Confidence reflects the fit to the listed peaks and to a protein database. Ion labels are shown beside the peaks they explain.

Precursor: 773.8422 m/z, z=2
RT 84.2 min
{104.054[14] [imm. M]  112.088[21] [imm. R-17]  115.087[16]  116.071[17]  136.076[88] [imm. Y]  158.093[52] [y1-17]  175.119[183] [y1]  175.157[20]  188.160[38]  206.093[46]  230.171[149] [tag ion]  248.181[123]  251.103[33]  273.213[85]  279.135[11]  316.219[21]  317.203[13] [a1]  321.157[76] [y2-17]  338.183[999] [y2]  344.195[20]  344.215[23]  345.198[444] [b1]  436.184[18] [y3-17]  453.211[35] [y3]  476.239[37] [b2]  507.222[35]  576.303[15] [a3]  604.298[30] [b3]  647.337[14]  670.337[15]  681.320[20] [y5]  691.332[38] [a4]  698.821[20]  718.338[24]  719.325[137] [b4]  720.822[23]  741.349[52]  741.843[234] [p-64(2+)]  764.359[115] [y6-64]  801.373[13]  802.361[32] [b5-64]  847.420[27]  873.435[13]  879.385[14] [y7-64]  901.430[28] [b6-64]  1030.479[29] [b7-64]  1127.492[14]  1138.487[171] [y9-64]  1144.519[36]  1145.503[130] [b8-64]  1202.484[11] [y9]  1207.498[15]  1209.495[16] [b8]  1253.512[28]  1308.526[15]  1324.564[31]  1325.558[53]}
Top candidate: (tmt)-N(deam)MQDM(ox)VEDYR [confident]
Elemental formula: C60[13C]4H100N15[15N]O24S2 | Error: +3.6 ppm | Species: Homo sapiens | Measured neutral mass: 1545.670 Da | Order taken from the database: V6-E7

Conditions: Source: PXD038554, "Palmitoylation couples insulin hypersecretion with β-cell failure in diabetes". Origin (species): Mus musculus. Experimental condition: material: pancreatic islets; extract: acyl-RAC palmitoylated protein enrichment. enzyme=trypsin. Instrument of acquisition: Q Exactive HF.